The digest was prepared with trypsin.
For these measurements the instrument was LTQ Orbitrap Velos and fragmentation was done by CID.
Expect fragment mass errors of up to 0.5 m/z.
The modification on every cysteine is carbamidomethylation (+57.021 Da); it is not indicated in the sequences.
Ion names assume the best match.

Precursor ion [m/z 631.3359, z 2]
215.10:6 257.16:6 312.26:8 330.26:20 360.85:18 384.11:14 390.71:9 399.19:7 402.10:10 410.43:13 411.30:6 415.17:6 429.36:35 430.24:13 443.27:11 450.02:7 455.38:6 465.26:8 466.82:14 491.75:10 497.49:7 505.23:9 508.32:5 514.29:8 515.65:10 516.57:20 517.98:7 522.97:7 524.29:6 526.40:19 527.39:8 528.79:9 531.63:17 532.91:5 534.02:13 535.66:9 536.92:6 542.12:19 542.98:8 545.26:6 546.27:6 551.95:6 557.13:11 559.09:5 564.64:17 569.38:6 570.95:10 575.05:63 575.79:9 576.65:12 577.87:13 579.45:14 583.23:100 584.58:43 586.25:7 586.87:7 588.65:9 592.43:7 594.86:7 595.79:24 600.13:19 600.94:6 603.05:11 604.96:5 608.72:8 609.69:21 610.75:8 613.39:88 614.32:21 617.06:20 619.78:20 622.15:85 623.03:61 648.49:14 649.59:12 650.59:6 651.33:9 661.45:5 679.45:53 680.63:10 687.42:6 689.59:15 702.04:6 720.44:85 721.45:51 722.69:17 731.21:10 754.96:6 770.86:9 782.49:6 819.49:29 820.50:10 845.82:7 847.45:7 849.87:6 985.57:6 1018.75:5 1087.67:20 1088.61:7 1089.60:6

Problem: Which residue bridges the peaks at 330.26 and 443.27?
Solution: The interval measures 113.01 and matches leucine or isoleucine (L/I), residue mass 113.08.

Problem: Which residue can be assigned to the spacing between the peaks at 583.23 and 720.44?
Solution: The distance between the peaks is 137.21, which fits the residue mass of histidine (H), 137.06.

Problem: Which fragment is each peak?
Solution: 526.40 [y4]; 583.23 [y5 +G]; 720.44 [y6 +H]; 360.85 [y6++]; 819.49 [y7 +V]; 410.43 [y7++]; 466.82 [y8++ +L]; 531.63 [y9++ +E]; 575.05 [y10++ +S]; 330.26 [b3 +ISE]; 443.27 [b4 +L]; 679.45 [b6 +VH]; 1087.67 [b10]; 508.32 [y4-H2O]; 312.26 [b3-H2O]; 524.29 [b5-H2O]; 661.45 [b6-H2O]; 622.15 [p-H2O++]; 527.39 [y4 13C]; 680.63 [b6 13C]; 721.45 [y6 13C]; 820.50 [y7 13C]; 1088.61 [b10 13C]

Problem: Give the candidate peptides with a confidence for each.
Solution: ISELVHGHVDR - 99%

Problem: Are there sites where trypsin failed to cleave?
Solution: None were missed.